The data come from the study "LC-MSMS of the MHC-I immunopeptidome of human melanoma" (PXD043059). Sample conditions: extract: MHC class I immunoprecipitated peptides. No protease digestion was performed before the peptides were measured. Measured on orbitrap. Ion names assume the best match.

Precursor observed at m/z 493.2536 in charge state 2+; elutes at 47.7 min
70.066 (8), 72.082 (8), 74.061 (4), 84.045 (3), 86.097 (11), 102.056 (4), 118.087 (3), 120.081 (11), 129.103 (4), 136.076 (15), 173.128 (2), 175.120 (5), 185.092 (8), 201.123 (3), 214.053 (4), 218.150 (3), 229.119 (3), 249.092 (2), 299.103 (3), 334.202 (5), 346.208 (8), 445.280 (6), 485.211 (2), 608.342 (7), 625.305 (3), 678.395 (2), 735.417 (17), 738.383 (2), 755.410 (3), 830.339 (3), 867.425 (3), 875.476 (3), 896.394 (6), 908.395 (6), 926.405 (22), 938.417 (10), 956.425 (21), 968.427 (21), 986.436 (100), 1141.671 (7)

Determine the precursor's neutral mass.
It comes to 984.493 Da, via (m/z − 1.00728) × 2.

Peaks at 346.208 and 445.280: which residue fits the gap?
The spacing of 99.072 matches valine (V), whose residue mass is 99.068.

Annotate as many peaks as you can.
72.08 imm V | 74.06 imm T | 84.05 imm E-H2O | 102.06 a(1) | 120.08 imm F | 129.10 y(1)-H2O | 136.08 imm Y | 201.12 y(2)-NH3 | 218.15 y(2) | 346.21 y(4) | 445.28 y(5) | 608.34 y(6) | 738.38 y(7)-NH3 | 755.41 y(7)

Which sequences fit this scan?
ETFYVGAAK
Match confidence: 0.99

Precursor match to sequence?
By calculation the m/z is 493.2531, which means an error of +1.0 ppm.

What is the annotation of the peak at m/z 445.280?
m/z 445.280 is labelled y(5), which refers to the last 5 residues (VGAAK), charge 1+.

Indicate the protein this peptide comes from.
Fas apoptotic inhibitory molecule 1 (FAIM, Q9NVQ4), residues 52 to 60.

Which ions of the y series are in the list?
y2, y4, y5, y6 and y7.